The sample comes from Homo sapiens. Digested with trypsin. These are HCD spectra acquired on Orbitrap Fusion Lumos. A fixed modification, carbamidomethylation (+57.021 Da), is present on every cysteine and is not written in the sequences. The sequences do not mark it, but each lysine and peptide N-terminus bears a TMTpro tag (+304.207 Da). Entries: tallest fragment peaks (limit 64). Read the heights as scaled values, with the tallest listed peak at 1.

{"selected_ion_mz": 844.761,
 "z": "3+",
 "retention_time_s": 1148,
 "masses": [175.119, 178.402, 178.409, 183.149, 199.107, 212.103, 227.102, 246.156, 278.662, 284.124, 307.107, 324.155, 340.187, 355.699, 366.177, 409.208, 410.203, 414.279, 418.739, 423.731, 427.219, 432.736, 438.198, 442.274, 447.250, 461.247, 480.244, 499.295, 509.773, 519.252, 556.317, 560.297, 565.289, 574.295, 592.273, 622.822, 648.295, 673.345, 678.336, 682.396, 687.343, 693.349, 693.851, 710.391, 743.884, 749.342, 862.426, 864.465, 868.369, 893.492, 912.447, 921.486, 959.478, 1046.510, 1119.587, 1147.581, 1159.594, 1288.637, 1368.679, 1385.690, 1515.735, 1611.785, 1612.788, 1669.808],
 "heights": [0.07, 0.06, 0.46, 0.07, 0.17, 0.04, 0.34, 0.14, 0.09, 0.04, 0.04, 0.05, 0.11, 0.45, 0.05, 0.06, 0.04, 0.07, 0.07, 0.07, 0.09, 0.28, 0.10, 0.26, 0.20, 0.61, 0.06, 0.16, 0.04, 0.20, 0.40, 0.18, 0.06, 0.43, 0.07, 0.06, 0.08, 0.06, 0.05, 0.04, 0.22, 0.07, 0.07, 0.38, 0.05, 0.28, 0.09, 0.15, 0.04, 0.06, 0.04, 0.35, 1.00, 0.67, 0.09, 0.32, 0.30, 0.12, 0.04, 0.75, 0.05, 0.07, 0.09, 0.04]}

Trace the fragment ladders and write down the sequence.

The 3+ precursor ion, m/z 844.761, has neutral mass 2531.261 Da.

y series, C-terminal end first, starting from the mass of water plus a proton (19.018):
y1 175.119: +156.101 = R
y2 246.156: +71.037 = A
y 519.252: +273.096 = maybe C(+57.02) + L/I, or S + W; order not shown
y 648.295: +129.043 = E
y 749.342: +101.047 = T
y 862.426: +113.084 = L/I
y 959.478: +97.052 = P
y 1046.510: +87.032 = S
y 1159.594: +113.084 = L/I
y 1288.637: +129.043 = E
y 1385.690: +97.053 = P
y 1611.785: +226.095 = maybe E + P; order not shown
Taking the last y ion from MH+ leaves 920.48 = unidentified residues

b-ion ladder, read starting at the N-terminus, from a single proton (1.007):
b1 442.274: +441.267 = H with the terminal +304.21
b2 499.295: +57.021 = G
b3 556.317: +57.022 = G
b5 710.391: +154.074 = maybe G + P; order not shown
b7 864.465: +154.074 = maybe G + P; order not shown
b8 921.486: +57.021 = G
b10 1147.581: +226.095 = maybe E + P; order not shown

The steps fix HGG[154.074][154.074]G[226.095]PELSPLTE[273.096]AR, where a mass stands for residues that they leave open. L = Leu or Ile.

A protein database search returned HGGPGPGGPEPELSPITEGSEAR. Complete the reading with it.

Gap 154.074 -> PG (154.074)
Gap 154.074 -> PG (154.074)
Gap 226.095 -> PE (226.095)
Gap 273.096 -> GSE (273.096)
Its calculated mass is 2531.258 Da, and the precursor gives 2531.261.

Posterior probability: 99%
Labelled peaks: y1 175.119; int PE-28 199.107; int GGP 212.103; int PE 227.102; y2 246.156; b3^2 278.662; int GPE 284.124; int PEP 324.155; int PEL 340.187; b5^2 355.699; int PGPGG 366.177; a1 414.279; b7-18^2 423.731; int PELS 427.219; b7^2 432.736; int PGGPE 438.198; b1 442.274; b8^2 461.247; y9^2 480.244; b2 499.295; b9^2 509.773; y5 519.252; b3 556.317; b10-18^2 565.289; b10^2 574.295; b11^2 622.822; y6 648.295; b12-18^2 678.336; a5 682.396; b12^2 687.343; y13^2 693.349; y13^2 13C 693.851; b5 710.391; b13^2 743.884; y7 749.342; y8 862.426; b7 864.465; a8 893.492; b8 921.486; y9 959.478; y10 1046.510; a10 1119.587; b10 1147.581; y11 1159.594; y12 1288.637; y13 1385.690; y15 1611.785; y15 13C 1612.788